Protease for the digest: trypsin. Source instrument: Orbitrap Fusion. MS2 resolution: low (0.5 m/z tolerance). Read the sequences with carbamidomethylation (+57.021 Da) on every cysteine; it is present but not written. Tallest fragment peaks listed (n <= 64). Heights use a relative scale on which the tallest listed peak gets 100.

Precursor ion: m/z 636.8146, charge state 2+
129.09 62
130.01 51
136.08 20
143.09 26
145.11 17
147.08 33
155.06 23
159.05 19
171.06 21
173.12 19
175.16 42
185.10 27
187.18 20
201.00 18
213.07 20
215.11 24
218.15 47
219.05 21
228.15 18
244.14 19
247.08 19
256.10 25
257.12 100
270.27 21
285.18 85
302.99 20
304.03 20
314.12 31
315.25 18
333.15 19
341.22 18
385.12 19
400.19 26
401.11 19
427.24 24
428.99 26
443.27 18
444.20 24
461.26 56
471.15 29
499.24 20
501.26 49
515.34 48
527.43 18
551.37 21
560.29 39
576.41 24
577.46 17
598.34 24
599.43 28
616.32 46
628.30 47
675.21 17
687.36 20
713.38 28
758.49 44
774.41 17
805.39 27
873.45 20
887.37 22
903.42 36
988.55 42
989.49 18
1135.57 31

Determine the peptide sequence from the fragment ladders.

The neutral mass calculated from the precursor m/z 636.8146 and charge 2+ is 1271.615 Da.

Start at 19.018 (water plus a proton) and follow the y series from the C-terminus:
y1 147.08: +128.06 = K/Q
y2 218.15: +71.07 = A
y3 333.15: +115.00 = D
y4 461.26: +128.11 = K/Q
y5 560.29: +99.03 = V
y6 675.21: +114.92 = D
y7 774.41: +99.20 = V
y8 873.45: +99.04 = V
y9 988.55: +115.10 = D
y10 1135.57: +147.02 = F
The whole peptide (MH+) lies 137.05 above the last y ion, matching H

b ions read from the N-terminal end; the starting point is a proton (1.007):
b2 285.18: +284.17 = a gap, perhaps F + H, or H + M(+15.99), or K/Q + R
b3 400.19: +115.01 = D
b4 499.24: +99.05 = V
b5 598.34: +99.10 = V
b6 713.38: +115.04 = D

The peptide that matches is HFDVVDVQDAK, with a calculated mass of 1271.615 Da. The masses do not tell K from Q, so that choice is not read from the ladders.

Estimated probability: 99%
Assignments: {"y1-H2O": 129.09, "y1": 147.08, "y2": 218.15, "a2": 257.12, "b2": 285.18, "y3": 333.15, "b3": 400.19, "y4-H2O": 443.27, "y4-NH3": 444.20, "y4": 461.26, "b4": 499.24, "y5": 560.29, "b5": 598.34, "p-H2O++": 628.30, "y6": 675.21, "b6": 713.38, "y7": 774.41, "y8": 873.45, "y9": 988.55, "y9 isotope": 989.49, "y10": 1135.57}